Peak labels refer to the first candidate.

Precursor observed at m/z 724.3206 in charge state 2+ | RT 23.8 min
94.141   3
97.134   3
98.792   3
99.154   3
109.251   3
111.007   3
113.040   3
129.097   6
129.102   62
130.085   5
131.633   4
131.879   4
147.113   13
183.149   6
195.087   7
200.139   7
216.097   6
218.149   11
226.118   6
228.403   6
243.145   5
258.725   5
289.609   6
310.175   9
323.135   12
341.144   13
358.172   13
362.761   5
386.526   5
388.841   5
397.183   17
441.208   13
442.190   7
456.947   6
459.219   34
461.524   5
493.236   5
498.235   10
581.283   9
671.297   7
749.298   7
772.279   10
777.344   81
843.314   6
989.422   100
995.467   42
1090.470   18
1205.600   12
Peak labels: 989.422 is y9, 777.344 is y7, 129.102 is y1-H2O, 459.219 is b4, 1090.470 is y10, 358.172 is b3, 147.113 is y1, 341.144 is b3-NH3, 441.208 is b4-H2O, 218.149 is y2, 200.139 is y2-H2O, 671.297 is b6, 442.190 is b4-NH3, 243.145 is int(NK), 130.085 is y1-NH3
Candidate peptides: {"DNKTPDPSDMEAK": 0.90}
PTMs: none
Precursor error: -2.1 ppm
Share of listed intensity explained: 62%
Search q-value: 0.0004

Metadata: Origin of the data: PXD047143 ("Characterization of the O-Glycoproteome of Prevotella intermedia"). This sample is of Prevotella intermedia ATCC 25611 = DSM 20706 origin. Sample details: strain: ATCC 25611. Peptides were produced with trypsin as the protease. Spectrometer: Orbitrap Fusion Lumos.